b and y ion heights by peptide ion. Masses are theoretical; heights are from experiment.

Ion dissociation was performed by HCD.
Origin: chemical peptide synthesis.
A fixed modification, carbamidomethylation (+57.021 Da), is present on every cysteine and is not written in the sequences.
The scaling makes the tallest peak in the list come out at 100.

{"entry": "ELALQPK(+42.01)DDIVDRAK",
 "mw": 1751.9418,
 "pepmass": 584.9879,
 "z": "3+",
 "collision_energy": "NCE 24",
 "mz": [243.134,314.171,551.299,555.314,588.346,599.825,663.854,720.396,755.915,812.457,931.484,1198.643],
 "intensity": [4.0,2.0,1.0,1.0,1.0,100.0,27.0,16.0,37.0,1.0,1.0,3.0],
 "ann": ["b2+","b3+","y9++","b5+","y5+","y10++","y11++","y12++","y13++","y14++","y8+","y10+"]}

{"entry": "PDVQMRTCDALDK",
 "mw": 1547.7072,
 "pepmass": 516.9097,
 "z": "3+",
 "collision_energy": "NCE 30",
 "mz": [147.113,213.087,262.140,312.155,364.181,375.224,440.214,446.261,489.737,552.234,555.258,587.753,619.287,644.295,668.821,701.808,726.334,822.366,1174.498],
 "intensity": [15.0,22.0,13.0,4.0,2.0,3.0,2.0,8.0,3.0,17.0,11.0,10.0,21.0,2.0,52.0,8.0,100.0,2.0,3.0],
 "ann": ["y1+","b2+","y2+","b3+","b6++","y3+","b4+","y4+","y8++","b9++","y9++","b10++","y10++","b11++","y11++","b12++","y12++","y7+","b10+"]}

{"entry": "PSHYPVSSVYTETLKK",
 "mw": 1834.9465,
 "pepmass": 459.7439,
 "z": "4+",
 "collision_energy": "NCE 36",
 "mz": [147.113,185.092,243.111,275.208,291.637,322.151,341.171,360.219,388.292,428.203,441.750,485.214,489.340,491.284,582.267,618.382,681.336,719.430,768.367,855.400,882.493,954.468,981.562,1155.626],
 "intensity": [25.0,5.0,5.0,40.0,21.0,51.0,14.0,3.0,17.0,5.0,9.0,100.0,40.0,3.0,10.0,31.0,14.0,57.0,3.0,26.0,44.0,4.0,4.0,3.0],
 "ann": ["y1+","b2+","b4++","y2+","b5++","b3+","b6++","y6++","y3+","b8++","y7++","b4+","y4+","y8++","b5+","y5+","b6+","y6+","b7+","b8+","y7+","b9+","y8+","y10+"]}

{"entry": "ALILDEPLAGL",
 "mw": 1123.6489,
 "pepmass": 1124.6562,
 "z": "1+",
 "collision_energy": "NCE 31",
 "mz": [132.102,185.128,260.160,298.213,373.245,411.297,470.297,526.324,599.340,655.366,752.419,865.503,936.540],
 "intensity": [3.0,16.0,7.0,35.0,4.0,7.0,100.0,9.0,6.0,12.0,9.0,4.0,5.0],
 "ann": ["y1+","b2+","y3+","b3+","y4+","b4+","y5+","b5+","y6+","b6+","b7+","b8+","b9+"]}

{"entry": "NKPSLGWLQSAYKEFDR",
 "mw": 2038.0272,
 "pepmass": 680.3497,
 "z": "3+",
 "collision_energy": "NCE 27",
 "mz": [175.119,243.145,508.246,512.782,540.314,572.275,597.336,628.817,694.352,721.857,750.367,783.415,806.910,850.426,857.415,875.452,896.499,898.952,928.452,1015.484,1143.543,1256.627,1442.706],
 "intensity": [4.0,10.0,3.0,2.0,2.0,4.0,2.0,2.0,6.0,2.0,5.0,8.0,4.0,5.0,12.0,5.0,4.0,100.0,6.0,15.0,8.0,3.0,2.0],
 "ann": ["y1+","b2+","y8++","b9++","b5+","y9++","b6+","y10++","y5+","y11++","y12++","b7+","y13++","y14++","y6+","b15++","b8+","y15++","y7+","y8+","y9+","y10+","y11+"]}

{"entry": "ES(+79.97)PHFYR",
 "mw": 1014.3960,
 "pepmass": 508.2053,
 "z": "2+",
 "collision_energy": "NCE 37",
 "mz": [175.119,311.658,338.182,360.185,485.251,622.310,719.362],
 "intensity": [28.0,17.0,36.0,11.0,100.0,75.0,9.0],
 "ann": ["y1+","y4++","y2+","y5++","y3+","y4+","y5+"]}

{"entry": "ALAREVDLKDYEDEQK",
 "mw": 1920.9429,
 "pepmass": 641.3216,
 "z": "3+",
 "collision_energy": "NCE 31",
 "mz": [147.113,185.128,275.171,378.206,404.214,412.267,498.795,519.241,527.738,541.309,556.309,584.280,637.841,640.378,641.794,648.284,691.328,702.362,755.405,759.875,811.347,824.397,868.489,888.426,926.374,996.584,1054.469,1111.611],
 "intensity": [9.0,4.0,8.0,2.0,6.0,2.0,1.0,9.0,16.0,3.0,17.0,43.0,4.0,7.0,3.0,9.0,1.0,4.0,100.0,14.0,16.0,6.0,34.0,3.0,48.0,3.0,5.0,2.0],
 "ann": ["y1+","b2+","y2+","b7++","y3+","b4+","b9++","y4+","y8++","b5+","b10++","y9++","b11++","b6+","y10++","y5+","y11++","b12++","b7+","b13++","y6+","b14++","b8+","b15++","y7+","b9+","y8+","b10+"]}

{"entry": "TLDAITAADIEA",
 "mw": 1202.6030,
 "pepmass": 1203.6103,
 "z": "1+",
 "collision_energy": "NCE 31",
 "mz": [215.139,219.098,330.166,401.203,514.287,615.335,686.372,757.409,872.436],
 "intensity": [18.0,3.0,46.0,100.0,30.0,15.0,17.0,11.0,20.0],
 "ann": ["b2+","y2+","b3+","b4+","b5+","b6+","b7+","b8+","b9+"]}